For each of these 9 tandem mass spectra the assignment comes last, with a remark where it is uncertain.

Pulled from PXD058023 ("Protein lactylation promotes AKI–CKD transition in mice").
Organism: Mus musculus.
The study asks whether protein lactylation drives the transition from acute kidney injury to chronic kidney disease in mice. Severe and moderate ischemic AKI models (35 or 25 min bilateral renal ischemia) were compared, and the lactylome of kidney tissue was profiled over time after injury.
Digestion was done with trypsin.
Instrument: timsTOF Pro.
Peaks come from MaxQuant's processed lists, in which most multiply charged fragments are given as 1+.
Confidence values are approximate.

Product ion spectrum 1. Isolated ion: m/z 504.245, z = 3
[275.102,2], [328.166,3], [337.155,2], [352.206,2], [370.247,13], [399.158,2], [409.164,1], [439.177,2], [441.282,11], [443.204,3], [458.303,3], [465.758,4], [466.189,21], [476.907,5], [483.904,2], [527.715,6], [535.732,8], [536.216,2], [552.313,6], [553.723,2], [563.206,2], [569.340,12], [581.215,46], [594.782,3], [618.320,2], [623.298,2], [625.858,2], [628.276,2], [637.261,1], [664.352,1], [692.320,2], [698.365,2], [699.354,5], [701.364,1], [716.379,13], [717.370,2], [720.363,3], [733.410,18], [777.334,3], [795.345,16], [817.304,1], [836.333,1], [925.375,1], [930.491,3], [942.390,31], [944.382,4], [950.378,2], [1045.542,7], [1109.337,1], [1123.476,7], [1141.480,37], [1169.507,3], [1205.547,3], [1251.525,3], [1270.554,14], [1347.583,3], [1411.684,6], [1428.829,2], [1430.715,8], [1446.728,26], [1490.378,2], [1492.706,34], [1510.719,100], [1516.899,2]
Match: KLQAQM[+15.9949]K[+86.0368]DC[+57.0215]MR
Confidence: 90%
Could also be: none in contention
Mods: oxidation on M6, hydroxyisobutyrylation on K7 and carbamidomethylation on C9 | Molecular formula: C60H107N19O20S3 | Calculated monoisotopic mass: 1509.7102 Da | Backbone bonds with an ion: 7 of 10 | Protein match: Myosin-9 (Myh9, Q8VDD5)
Ions assigned: 370.247 [b3+] | 441.282 [b4+] | 465.758 [b7++] | 466.189 [y3+] | 535.732 [y7++] | 552.313 [b5-NH3+] | 563.206 [y4-H2O+] | 569.340 [b5+] | 581.215 [y4+] | 594.782 [b9-NH3++] | 698.365 [b6-H2O+] | 699.354 [b6-NH3+] | 716.379 [b6+] | 777.334 [y5-H2O+] | 795.345 [y5+] | 925.375 [y6-NH3+] | 930.491 [b7+] | 942.390 [y6+] | 1045.542 [b8+] | 1123.476 [y8-H2O+] | 1141.480 [y8+] | 1205.547 [b9+] | 1251.525 [y9-H2O+] | 1510.719 [prec+]

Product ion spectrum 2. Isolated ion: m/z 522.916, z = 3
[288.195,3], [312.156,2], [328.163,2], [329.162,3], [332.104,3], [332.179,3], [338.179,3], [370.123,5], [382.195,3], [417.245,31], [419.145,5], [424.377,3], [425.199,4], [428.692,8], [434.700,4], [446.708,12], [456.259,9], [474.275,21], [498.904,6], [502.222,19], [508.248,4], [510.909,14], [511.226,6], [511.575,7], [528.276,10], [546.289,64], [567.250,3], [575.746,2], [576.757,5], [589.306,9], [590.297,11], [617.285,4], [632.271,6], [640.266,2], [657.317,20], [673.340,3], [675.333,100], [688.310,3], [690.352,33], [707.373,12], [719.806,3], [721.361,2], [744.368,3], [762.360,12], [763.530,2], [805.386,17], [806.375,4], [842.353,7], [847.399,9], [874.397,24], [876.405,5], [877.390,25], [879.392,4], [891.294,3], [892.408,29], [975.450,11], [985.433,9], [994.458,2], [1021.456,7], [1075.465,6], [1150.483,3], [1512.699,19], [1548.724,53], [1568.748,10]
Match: KMK[+86.0368]DTDSEEEIR
Confidence: 75%
Could also be: K[+86.0368]MKDTDSEEEIR, 10%
The peaks do not settle the modification site.
Ions assigned (best match): 329.162 [y5-H2O++] | 417.245 [y3+] | 419.145 [int. DTDS] | 446.708 [b7++] | 456.259 [b3-H2O+] | 474.275 [b3+] | 502.222 [b8-H2O++] | 511.226 [b8++] | 528.276 [y4-H2O+] | 546.289 [y4+] | 575.746 [b9++] | 589.306 [b4+] | 640.266 [b10++] | 657.317 [y5-H2O+] | 675.333 [y5+] | 688.310 [b11-NH3++] | 690.352 [b5+] | 762.360 [y6+] | 805.386 [b6+] | 874.397 [b7-H2O+] | 877.390 [y7+] | 892.408 [b7+] | 1021.456 [b8+] | 1075.465 [y9-H2O+] | 1150.483 [b9+]

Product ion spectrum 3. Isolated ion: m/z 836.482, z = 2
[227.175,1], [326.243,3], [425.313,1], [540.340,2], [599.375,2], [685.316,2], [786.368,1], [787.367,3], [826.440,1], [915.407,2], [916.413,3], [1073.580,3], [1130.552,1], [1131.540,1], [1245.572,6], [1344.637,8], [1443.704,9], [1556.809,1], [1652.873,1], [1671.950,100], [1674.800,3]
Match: unassigned

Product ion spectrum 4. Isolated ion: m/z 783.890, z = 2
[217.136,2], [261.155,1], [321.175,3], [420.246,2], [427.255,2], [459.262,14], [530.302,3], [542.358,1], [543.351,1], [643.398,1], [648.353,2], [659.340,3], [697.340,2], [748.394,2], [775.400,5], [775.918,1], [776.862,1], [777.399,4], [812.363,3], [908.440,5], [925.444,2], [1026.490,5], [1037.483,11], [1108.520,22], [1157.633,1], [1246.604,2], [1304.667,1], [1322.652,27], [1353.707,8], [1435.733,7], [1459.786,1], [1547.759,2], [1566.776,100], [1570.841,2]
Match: MLK[+86.0368]AEMEDLVSSK
Confidence: 90%
Could also be: none in contention
Mods: hydroxyisobutyrylation on K3 | Molecular formula: C66H115N15O24S2 | Calculated monoisotopic mass: 1565.7681 Da | Backbone bonds with an ion: 9 of 12 | Protein match: Myosin-11 (Myh11, O08638)
Ions assigned: 217.136 [a2+] | 321.175 [y3+] | 420.246 [y4+] | 459.262 [b3+] | 530.302 [b4+] | 648.353 [y6+] | 659.340 [b5+] | 777.399 [y7+] | 908.440 [y8+] | 1037.483 [y9+] | 1108.520 [y10+] | 1246.604 [b10+] | 1322.652 [y11+] | 1435.733 [y12+] | 1566.776 [prec+]

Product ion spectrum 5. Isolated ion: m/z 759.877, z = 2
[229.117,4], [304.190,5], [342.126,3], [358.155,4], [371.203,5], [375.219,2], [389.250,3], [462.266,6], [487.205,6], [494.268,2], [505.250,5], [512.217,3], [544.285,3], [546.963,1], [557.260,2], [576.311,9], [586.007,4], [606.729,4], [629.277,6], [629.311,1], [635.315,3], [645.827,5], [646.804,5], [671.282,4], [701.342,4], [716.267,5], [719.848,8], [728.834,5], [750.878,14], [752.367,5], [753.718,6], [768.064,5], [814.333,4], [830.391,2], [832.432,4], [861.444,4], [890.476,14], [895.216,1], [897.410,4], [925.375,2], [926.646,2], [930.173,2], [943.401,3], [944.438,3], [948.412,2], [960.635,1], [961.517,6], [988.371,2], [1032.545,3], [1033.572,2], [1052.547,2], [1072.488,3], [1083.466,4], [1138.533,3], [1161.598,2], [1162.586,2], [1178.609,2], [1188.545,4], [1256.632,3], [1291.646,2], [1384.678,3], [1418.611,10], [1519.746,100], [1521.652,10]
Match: VEEEAAQK[+58.0055]NMALK
Confidence: 75%
Could also be: something else, 25%
Ions assigned: 229.117 [b2+] | 358.155 [b3+] | 462.266 [y4+] | 487.205 [b4+] | 576.311 [y5+] | 629.277 [b6+] | 645.827 [y11++] | 701.342 [y12-H2O++] | 750.878 [prec-H2O++] | 890.476 [y7+] | 961.517 [y8+] | 1032.545 [y9+] | 1161.598 [y10+]

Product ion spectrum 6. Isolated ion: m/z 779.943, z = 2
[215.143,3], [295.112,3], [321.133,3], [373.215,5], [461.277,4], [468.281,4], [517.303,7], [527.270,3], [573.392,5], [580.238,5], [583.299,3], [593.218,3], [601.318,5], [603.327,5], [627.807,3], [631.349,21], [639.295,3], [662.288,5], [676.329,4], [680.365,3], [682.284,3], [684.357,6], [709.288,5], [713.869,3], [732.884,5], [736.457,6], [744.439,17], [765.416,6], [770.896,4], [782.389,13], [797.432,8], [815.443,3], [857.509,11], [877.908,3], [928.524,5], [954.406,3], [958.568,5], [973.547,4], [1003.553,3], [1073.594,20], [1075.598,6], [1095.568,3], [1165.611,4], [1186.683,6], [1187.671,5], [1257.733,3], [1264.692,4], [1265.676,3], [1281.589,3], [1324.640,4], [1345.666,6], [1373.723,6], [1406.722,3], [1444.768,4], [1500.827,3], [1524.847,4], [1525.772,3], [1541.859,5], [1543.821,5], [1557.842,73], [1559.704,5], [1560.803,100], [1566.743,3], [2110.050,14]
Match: TSIAIDTIINQK[+86.0368]R
Confidence: 90%
Could also be: none in contention
Mods: hydroxyisobutyrylation on K12 | Molecular formula: C67H119N19O23 | Calculated monoisotopic mass: 1557.8726 Da | Backbone bonds with an ion: 8 of 12 | Protein match: ATP synthase F(1) complex subunit alpha, mitochondrial (Atp5f1a, Q03265)
Ions assigned: 373.215 [b4+] | 468.281 [b5-H2O+] | 517.303 [y3+] | 583.299 [b6-H2O+] | 601.318 [b6+] | 631.349 [y4+] | 684.357 [b7-H2O+] | 744.439 [y5+] | 797.432 [b8-H2O+] | 815.443 [b8+] | 857.509 [y6+] | 928.524 [b9+] | 958.568 [y7+] | 1073.594 [y8+] | 1186.683 [y9+] | 1257.733 [y10+]

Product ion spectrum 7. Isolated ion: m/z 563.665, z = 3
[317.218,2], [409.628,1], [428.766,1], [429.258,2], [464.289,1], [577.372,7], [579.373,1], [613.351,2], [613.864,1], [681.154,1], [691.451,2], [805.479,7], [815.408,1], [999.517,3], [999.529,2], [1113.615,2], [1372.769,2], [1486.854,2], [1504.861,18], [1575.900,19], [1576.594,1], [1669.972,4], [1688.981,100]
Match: LAEKEK[+86.0368]VDLLFLGK
Confidence: 55%
Could also be: LAEK[+86.0368]EKVDLLFLGK, 30%; something else, 15%
The peaks do not settle the modification site.
Ions assigned (best match): 317.218 [y3+] | 464.289 [y4+] | 577.372 [y5+] | 613.351 [b10++] | 805.479 [y7+] | 999.529 [b8+] | 1372.769 [b11+] | 1486.854 [y12-H2O+] | 1504.861 [y12+] | 1575.900 [y13+] | 1688.981 [prec+]

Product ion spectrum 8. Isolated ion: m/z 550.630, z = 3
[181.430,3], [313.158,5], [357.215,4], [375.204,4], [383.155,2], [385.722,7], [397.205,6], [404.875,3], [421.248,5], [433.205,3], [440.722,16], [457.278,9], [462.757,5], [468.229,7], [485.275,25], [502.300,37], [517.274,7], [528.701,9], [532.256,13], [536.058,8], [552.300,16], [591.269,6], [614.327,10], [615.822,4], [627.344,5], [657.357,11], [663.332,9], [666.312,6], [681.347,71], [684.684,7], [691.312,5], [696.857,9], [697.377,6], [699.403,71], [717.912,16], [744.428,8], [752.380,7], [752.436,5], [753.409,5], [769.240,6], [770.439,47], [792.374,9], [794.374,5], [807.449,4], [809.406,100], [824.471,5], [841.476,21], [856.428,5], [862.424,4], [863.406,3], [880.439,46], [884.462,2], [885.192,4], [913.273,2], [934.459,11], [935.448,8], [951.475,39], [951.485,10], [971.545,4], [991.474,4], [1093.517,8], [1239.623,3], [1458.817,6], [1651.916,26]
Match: KENLK[+86.0368]AAQEEYIK
Confidence: 90%
Could also be: none in contention
Mods: hydroxyisobutyrylation on K5 | Molecular formula: C73H120N18O25 | Calculated monoisotopic mass: 1648.8672 Da | Backbone bonds with an ion: 7 of 12 | Protein match: Fructose-bisphosphate aldolase A (Aldoa, P05064)
Ions assigned: 357.215 [int. K[+86.0368]AA] | 385.722 [b6++] | 421.248 [b7++] | 440.722 [y7++] | 457.278 [a4+] | 485.275 [b4+] | 552.300 [y4+] | 663.332 [y5-H2O+] | 681.347 [y5+] | 699.403 [b5+] | 752.380 [b12++] | 752.436 [b6-H2O+] | 753.409 [b6-NH3+] | 770.439 [b6+] | 792.374 [y6-NH3+] | 809.406 [y6+] | 841.476 [b7+] | 862.424 [y7-H2O+] | 863.406 [y7-NH3+] | 880.439 [y7+] | 934.459 [y8-NH3+] | 951.475 [y8+]

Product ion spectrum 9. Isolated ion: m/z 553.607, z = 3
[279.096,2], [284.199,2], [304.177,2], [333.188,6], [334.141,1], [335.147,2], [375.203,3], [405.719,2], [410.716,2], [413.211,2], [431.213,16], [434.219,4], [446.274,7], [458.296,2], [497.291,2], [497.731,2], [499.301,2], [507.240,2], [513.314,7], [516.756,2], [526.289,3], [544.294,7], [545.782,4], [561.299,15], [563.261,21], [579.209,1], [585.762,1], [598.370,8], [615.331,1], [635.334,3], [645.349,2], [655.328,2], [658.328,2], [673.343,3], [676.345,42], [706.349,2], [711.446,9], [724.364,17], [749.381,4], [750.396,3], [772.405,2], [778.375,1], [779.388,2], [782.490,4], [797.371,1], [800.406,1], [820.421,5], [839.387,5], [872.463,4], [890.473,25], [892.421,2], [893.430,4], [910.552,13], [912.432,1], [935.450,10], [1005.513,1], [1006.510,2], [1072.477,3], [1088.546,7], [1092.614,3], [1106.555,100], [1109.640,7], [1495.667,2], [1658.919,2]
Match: K[+86.0368]EKYNADYDLSAR
Confidence: 85%
Could also be: something else, 15%
Mods: hydroxyisobutyrylation on K1 | Molecular formula: C72H111N19O26 | Calculated monoisotopic mass: 1657.7948 Da | Backbone bonds with an ion: 8 of 12 | Protein match: Metaxin-1 (Mtx1, P47802)
Ions assigned: 333.188 [y3+] | 410.716 [b6++] | 446.274 [y4+] | 561.299 [y5+] | 585.762 [y10-NH3++] | 635.334 [b4+] | 658.328 [y11++] | 706.349 [y6-H2O+] | 724.364 [y6+] | 749.381 [b5+] | 820.421 [b6+] | 839.387 [y7+] | 892.421 [y8-H2O+] | 935.450 [b7+]